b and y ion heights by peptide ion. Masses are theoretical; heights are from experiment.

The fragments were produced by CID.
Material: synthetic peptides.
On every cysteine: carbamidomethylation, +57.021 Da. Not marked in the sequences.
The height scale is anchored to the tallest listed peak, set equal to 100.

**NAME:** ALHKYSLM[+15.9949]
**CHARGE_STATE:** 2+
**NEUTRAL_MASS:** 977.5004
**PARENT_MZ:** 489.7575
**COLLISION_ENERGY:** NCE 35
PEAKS
166.053 (I=5)[y1] 185.128 (I=2)[b2] 279.137 (I=2)[y2] 322.187 (I=7)[b3]
366.169 (I=10)[y3] 397.697 (I=100)[y6(2+)] 407.235 (I=3)[b7(2+)] 450.282 (I=2)[b4]
454.239 (I=8)[y7(2+)] 529.233 (I=3)[y4] 613.346 (I=2)[b5] 657.328 (I=14)[y5]
700.378 (I=2)[b6] 794.387 (I=12)[y6] 813.462 (I=6)[b7]

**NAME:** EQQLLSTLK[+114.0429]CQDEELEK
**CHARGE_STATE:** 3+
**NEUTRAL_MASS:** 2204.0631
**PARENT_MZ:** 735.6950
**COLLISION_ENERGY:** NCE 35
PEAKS
258.108 (I=2)[b2] 276.155 (I=1)[y2] 389.239 (I=2)[y3] 499.251 (I=1)[b4]
518.282 (I=3)[y4] 525.724 (I=10)[y8(2+)] 578.322 (I=1)[b9(2+)] 612.335 (I=3)[b5]
646.793 (I=30)[y9(2+)] 647.325 (I=22)[y5] 699.367 (I=2)[b6] 703.335 (I=17)[y10(2+)]
753.859 (I=16)[y11(2+)] 762.352 (I=10)[y6] 779.880 (I=3)[b12(2+)] 797.375 (I=100)[y12(2+)]
853.917 (I=44)[y13(2+)] 890.410 (I=5)[y7] 910.459 (I=30)[y14(2+)] 913.499 (I=1)[b8]
974.488 (I=32)[y15(2+)] 1050.441 (I=14)[y8]

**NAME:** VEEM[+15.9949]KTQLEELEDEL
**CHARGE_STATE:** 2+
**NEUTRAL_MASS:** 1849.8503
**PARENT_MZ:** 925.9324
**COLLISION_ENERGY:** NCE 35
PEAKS
358.161 (I=9)[b3] 376.171 (I=6)[y3] 488.244 (I=3)[b8(2+)] 505.214 (I=17)[y4]
552.766 (I=2)[b9(2+)] 617.287 (I=10)[b10(2+)] 618.298 (I=23)[y5] 633.291 (I=11)[b5]
673.838 (I=10)[y11(2+)] 734.339 (I=14)[b6] 738.350 (I=18)[b12(2+)] 747.341 (I=34)[y6]
795.864 (I=40)[b13(2+)] 811.877 (I=17)[y13(2+)] 860.385 (I=100)[b14(2+)] 862.398 (I=31)[b7]
876.383 (I=41)[y7] 975.482 (I=59)[b8] 989.467 (I=19)[y8] 1104.524 (I=66)[b9]
1117.526 (I=10)[y9] 1218.574 (I=10)[y10] 1233.567 (I=50)[b10] 1346.669 (I=52)[y11]
1475.693 (I=28)[b12] 1493.704 (I=5)[y12] 1590.720 (I=10)[b13] 1622.747 (I=2)[y13]

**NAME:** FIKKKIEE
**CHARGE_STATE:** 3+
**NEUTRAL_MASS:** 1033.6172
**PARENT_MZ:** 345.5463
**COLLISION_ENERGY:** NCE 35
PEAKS
148.060 (I=21)[y1] 259.178 (I=6)[b4(2+)] 261.160 (I=8)[b2] 323.226 (I=5)[b5(2+)]
379.768 (I=9)[b6(2+)] 387.740 (I=29)[y6(2+)] 389.255 (I=2)[b3] 444.282 (I=100)[y7(2+)]
518.282 (I=3)[y4] 645.445 (I=1)[b5] 646.377 (I=3)[y5]

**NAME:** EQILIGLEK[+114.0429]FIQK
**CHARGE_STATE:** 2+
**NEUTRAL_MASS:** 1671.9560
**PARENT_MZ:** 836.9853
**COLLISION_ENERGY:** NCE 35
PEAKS
258.108 (I=4)[b2] 275.171 (I=2)[y2] 371.193 (I=8)[b3] 388.255 (I=4)[y3]
484.277 (I=10)[b4] 535.324 (I=11)[y4] 569.827 (I=3)[b9(2+)] 595.351 (I=3)[y9(2+)]
597.361 (I=9)[b5] 651.893 (I=4)[y10(2+)] 654.382 (I=3)[b6] 708.435 (I=9)[y11(2+)]
763.932 (I=2)[b12(2+)] 767.466 (I=6)[b7] 772.464 (I=2)[y12(2+)] 777.462 (I=14)[y5]
896.509 (I=4)[b8] 906.504 (I=21)[y6] 1019.588 (I=10)[y7] 1076.610 (I=100)[y8]
1138.647 (I=4)[b9] 1189.694 (I=27)[y9] 1285.715 (I=4)[b10] 1302.778 (I=14)[y10]
1398.799 (I=5)[b11] 1415.862 (I=4)[y11] 1526.858 (I=4)[b12]

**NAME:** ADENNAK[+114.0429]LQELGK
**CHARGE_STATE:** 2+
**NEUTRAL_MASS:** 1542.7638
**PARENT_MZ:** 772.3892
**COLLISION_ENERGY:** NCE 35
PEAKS
316.114 (I=2)[b3] 317.218 (I=21)[y3] 429.191 (I=5)[b7(2+)] 430.157 (I=4)[b4]
446.261 (I=33)[y4] 465.274 (I=2)[y7(2+)] 485.733 (I=2)[b8(2+)] 500.793 (I=3)[y8(2+)]
544.200 (I=9)[b5] 549.762 (I=2)[b9(2+)] 557.814 (I=9)[y9(2+)] 574.320 (I=49)[y5]
614.284 (I=4)[b10(2+)] 615.237 (I=40)[b6] 670.826 (I=36)[b11(2+)] 679.357 (I=51)[y11(2+)]
687.404 (I=100)[y6] 699.336 (I=2)[b12(2+)] 736.871 (I=11)[y12(2+)] 857.375 (I=26)[b7]
929.541 (I=58)[y7] 970.459 (I=21)[b8] 1000.579 (I=39)[y8] 1098.517 (I=21)[b9]
1114.621 (I=22)[y9] 1227.560 (I=14)[b10] 1228.664 (I=11)[y10] 1340.644 (I=29)[b11]
1397.666 (I=6)[b12]

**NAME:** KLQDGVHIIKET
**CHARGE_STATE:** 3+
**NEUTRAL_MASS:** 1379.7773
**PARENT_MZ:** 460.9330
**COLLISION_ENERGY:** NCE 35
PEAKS
242.186 (I=24)[b2] 243.140 (I=4)[b4(2+)] 249.108 (I=6)[y2] 302.189 (I=8)[y5(2+)]
321.184 (I=10)[b6(2+)] 370.245 (I=45)[b3] 377.203 (I=20)[y3] 389.714 (I=96)[b7(2+)]
420.253 (I=12)[y7(2+)] 446.256 (I=51)[b8(2+)] 448.764 (I=100)[y8(2+)] 485.272 (I=41)[b4]
490.287 (I=39)[y4] 502.798 (I=29)[b9(2+)] 506.277 (I=27)[y9(2+)] 542.293 (I=14)[b5]
566.846 (I=20)[b10(2+)] 570.306 (I=22)[y10(2+)] 603.371 (I=45)[y5] 626.848 (I=76)[y11(2+)]
631.367 (I=57)[b11(2+)] 641.362 (I=55)[b6] 740.430 (I=8)[y6] 778.421 (I=12)[b7]
891.505 (I=4)[b8] 896.520 (I=4)[y8] 1004.589 (I=8)[b9] 1011.547 (I=8)[y9]

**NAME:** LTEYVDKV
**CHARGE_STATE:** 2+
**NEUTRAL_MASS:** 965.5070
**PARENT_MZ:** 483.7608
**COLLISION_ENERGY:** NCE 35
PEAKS
215.139 (I=39)[b2] 230.642 (I=2)[y4(2+)] 246.181 (I=7)[y2] 312.174 (I=1)[y5(2+)]
344.182 (I=11)[b3] 361.208 (I=20)[y3] 376.695 (I=7)[y6(2+)] 425.221 (I=25)[b7(2+)]
427.219 (I=9)[y7(2+)] 460.277 (I=36)[y4] 507.245 (I=9)[b4] 606.313 (I=14)[b5]
623.340 (I=37)[y5] 721.340 (I=14)[b6] 752.383 (I=100)[y6] 849.435 (I=33)[b7]
853.430 (I=17)[y7]

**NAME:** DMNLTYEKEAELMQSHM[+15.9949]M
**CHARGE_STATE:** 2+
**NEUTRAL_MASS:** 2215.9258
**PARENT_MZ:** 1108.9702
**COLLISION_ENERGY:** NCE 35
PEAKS
361.118 (I=2)[b3] 434.153 (I=4)[y3] 474.202 (I=3)[b4] 521.185 (I=5)[y4]
562.750 (I=2)[b9(2+)] 575.249 (I=3)[b5] 598.269 (I=2)[b10(2+)] 611.749 (I=3)[y10(2+)]
649.243 (I=4)[y5] 662.790 (I=1)[b11(2+)] 719.332 (I=4)[b12(2+)] 738.313 (I=3)[b6]
740.317 (I=2)[y12(2+)] 780.284 (I=12)[y6] 784.852 (I=3)[b13(2+)] 821.849 (I=3)[y13(2+)]
848.881 (I=4)[b14(2+)] 867.355 (I=10)[b7] 872.373 (I=4)[y14(2+)] 892.398 (I=2)[b15(2+)]
893.368 (I=19)[y7] 928.915 (I=6)[y15(2+)] 960.927 (I=20)[b16(2+)] 985.936 (I=12)[y16(2+)]
995.450 (I=4)[b8] 1022.410 (I=10)[y8] 1034.445 (I=35)[b17(2+)] 1051.457 (I=100)[y17(2+)]
1093.448 (I=14)[y9] 1124.493 (I=5)[b9] 1195.530 (I=11)[b10] 1222.490 (I=8)[y10]
1324.573 (I=9)[b11] 1350.585 (I=11)[y11] 1437.657 (I=9)[b12] 1479.628 (I=7)[y12]
1568.697 (I=9)[b13] 1642.691 (I=7)[y13] 1696.756 (I=4)[b14] 1743.739 (I=5)[y14]
1783.788 (I=2)[b15]

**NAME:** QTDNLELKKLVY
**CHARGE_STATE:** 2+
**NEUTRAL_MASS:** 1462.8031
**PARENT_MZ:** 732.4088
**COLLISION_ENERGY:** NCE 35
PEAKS
522.329 (I=16)[y4] 560.342 (I=21)[y9(2+)] 592.338 (I=26)[b10(2+)] 617.856 (I=11)[y10(2+)]
641.872 (I=100)[b11(2+)] 650.424 (I=16)[y5] 701.310 (I=11)[b6] 763.508 (I=11)[y6]
892.550 (I=11)[y7] 1119.677 (I=5)[y9] 1183.668 (I=5)[b10]

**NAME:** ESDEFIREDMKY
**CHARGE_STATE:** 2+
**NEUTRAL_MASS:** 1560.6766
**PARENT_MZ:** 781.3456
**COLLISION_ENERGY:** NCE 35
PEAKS
310.176 (I=12)[y2] 332.109 (I=2)[b3] 441.217 (I=42)[y3] 461.151 (I=2)[b4]
551.273 (I=3)[y8(2+)] 556.244 (I=3)[y4] 608.220 (I=5)[b5] 615.795 (I=22)[y9(2+)]
626.761 (I=2)[b10(2+)] 673.308 (I=11)[y10(2+)] 685.286 (I=5)[y5] 690.809 (I=22)[b11(2+)]
716.824 (I=12)[y11(2+)] 721.304 (I=3)[b6] 841.387 (I=18)[y6] 877.405 (I=8)[b7]
954.471 (I=9)[y7] 1006.448 (I=9)[b8] 1101.540 (I=8)[y8] 1121.475 (I=100)[b9]
1230.582 (I=2)[y9] 1252.515 (I=69)[b10] 1380.610 (I=3)[b11]

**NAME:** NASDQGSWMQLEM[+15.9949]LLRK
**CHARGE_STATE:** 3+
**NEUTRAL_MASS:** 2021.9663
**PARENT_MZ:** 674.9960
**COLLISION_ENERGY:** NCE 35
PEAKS
388.146 (I=2)[b4] 516.205 (I=2)[b5] 529.382 (I=1)[y4] 589.325 (I=4)[y9(2+)]
660.258 (I=5)[b7] 682.365 (I=1)[y10(2+)] 725.881 (I=2)[y11(2+)] 754.392 (I=18)[y12(2+)]
805.460 (I=1)[y6] 818.421 (I=12)[y13(2+)] 875.934 (I=31)[y14(2+)] 919.450 (I=100)[y15(2+)]
938.938 (I=1)[b16(2+)] 954.969 (I=2)[y16(2+)]

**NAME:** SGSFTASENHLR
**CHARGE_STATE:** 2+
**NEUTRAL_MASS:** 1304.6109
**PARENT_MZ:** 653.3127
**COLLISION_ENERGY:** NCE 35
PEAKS
232.093 (I=5)[b3] 288.203 (I=12)[y2] 378.193 (I=4)[y6(2+)] 379.161 (I=2)[b4]
413.712 (I=3)[y7(2+)] 425.262 (I=13)[y3] 464.236 (I=15)[y8(2+)] 480.209 (I=21)[b5]
537.770 (I=43)[y9(2+)] 539.305 (I=36)[y4] 551.246 (I=7)[b6] 566.257 (I=2)[b11(2+)]
581.286 (I=37)[y10(2+)] 609.797 (I=11)[y11(2+)] 638.278 (I=5)[b7] 668.347 (I=25)[y5]
755.379 (I=98)[y6] 767.321 (I=2)[b8] 826.417 (I=100)[y7] 881.364 (I=2)[b9]
927.464 (I=70)[y8] 1018.422 (I=14)[b10] 1074.533 (I=6)[y9] 1131.506 (I=15)[b11]

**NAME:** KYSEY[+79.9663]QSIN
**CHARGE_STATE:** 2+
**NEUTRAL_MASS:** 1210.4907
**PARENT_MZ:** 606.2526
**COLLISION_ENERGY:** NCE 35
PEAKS
246.145 (I=3)[y2] 333.177 (I=2)[y3] 379.198 (I=1)[b3] 461.235 (I=3)[y4]
483.684 (I=5)[b7(2+)] 508.240 (I=3)[b4] 540.226 (I=16)[b8(2+)] 704.265 (I=2)[y5]
751.270 (I=5)[b5] 879.328 (I=9)[b6] 920.340 (I=2)[y7] 966.360 (I=16)[b7]
1079.444 (I=100)[b8]